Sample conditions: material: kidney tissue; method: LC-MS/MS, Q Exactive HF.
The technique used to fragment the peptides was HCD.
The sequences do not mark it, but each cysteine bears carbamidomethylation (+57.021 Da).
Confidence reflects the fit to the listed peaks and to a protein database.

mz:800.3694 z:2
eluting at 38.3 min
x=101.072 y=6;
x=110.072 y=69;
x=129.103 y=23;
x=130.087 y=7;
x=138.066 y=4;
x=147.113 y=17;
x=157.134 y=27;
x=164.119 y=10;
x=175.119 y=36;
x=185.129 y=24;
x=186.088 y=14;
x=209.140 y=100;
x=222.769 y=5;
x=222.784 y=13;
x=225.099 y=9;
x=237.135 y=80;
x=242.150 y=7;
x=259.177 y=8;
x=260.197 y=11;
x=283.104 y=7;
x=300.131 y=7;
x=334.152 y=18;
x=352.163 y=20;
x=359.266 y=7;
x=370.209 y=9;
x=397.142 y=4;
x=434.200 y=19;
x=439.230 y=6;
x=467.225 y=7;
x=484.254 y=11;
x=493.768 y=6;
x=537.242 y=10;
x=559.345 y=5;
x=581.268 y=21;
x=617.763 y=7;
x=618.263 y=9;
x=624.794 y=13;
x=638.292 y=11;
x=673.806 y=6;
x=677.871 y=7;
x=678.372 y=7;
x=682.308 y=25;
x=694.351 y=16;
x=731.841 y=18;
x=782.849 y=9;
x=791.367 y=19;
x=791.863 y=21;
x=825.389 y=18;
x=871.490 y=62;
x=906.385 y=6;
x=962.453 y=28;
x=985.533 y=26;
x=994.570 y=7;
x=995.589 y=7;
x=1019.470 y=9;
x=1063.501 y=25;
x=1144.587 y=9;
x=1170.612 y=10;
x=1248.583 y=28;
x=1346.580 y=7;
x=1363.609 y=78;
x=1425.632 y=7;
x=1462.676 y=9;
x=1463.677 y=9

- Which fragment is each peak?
  101.072	imm Q
110.072	imm H
175.119	y1
186.088	internal-GQ
209.140	a2
237.135	b2
334.152	b3-H2O
352.163	b3
434.200	y4
537.242	b5
581.268	y5
624.794	y11^2+
638.292	b6
682.308	y12^2+
694.351	y6
731.841	y13^2+
791.367	p-H2O^2+
791.863	p-NH3^2+
825.389	y7
906.385	b8
962.453	y8
1019.470	b9
1063.501	y9
1248.583	y11
1346.580	y12-NH3
1363.609	y12
1425.632	b13
1462.676	y13
1463.677	y13 isotope

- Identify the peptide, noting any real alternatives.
  HVDGQTHMLFGSDR
Confidence: 0.99

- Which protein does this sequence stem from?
  Glutathione S-transferase kappa 1 (GSTK1, Q9Y2Q3), residues 189 to 202.

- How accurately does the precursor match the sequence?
  Compared with the calculated m/z (800.3703), the error amounts to -1.1 ppm.

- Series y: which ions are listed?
  y1, y4, y5, y6, y7, y8, y9, y11, y12 and y13.

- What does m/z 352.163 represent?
  m/z 352.163, ion b3, the first 3 residues (HVD), charge 1+.